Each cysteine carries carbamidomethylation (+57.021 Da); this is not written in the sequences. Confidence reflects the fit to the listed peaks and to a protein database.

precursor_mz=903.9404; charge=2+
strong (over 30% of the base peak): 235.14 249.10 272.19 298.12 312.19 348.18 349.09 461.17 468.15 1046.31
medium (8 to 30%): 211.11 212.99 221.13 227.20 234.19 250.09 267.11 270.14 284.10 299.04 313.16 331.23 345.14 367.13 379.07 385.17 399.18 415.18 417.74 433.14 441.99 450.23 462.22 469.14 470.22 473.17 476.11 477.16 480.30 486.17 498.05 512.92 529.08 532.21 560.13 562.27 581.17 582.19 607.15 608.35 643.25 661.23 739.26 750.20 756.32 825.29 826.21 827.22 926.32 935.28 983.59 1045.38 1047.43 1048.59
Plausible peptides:
* TPLSSIYGYSMMLESK (confident, 99%)
Formula: C80H127N17O26S2; Monoisotopic mass: 1805.8580 Da; Protein: Sensor histidine kinase YvrG (yvrG, O34989); Residues: 370-385; Protein's organism: Bacillus subtilis; Precursor neutral mass: 1805.866 Da
Identified fragments:
- 312.19: b3
- 468.15: b5-H2O
- 234.19: y2
- 581.17: b6-H2O
- 607.15: y5
- 1045.38: y9
- 345.14: y3-H2O
- 476.11: y4
- 399.18: b4
- 825.29: y7
- 661.23: y11^2+
- 486.17: b5
- 284.10: a3
- 469.14: b5-H2O M+1

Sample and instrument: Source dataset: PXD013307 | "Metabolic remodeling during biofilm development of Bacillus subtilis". Species of origin: Bacillus subtilis subsp. subtilis NCIB 3610 = ATCC 6051 = DSM 10. Experimental condition: strain: NCIB 3610; material: pellicle biofilm cells; time: 32 h. The proteins had been digested by trypsin. Note that fragmentation was by HCD. Fragments were measured at unit resolution, so match them within 0.5 m/z.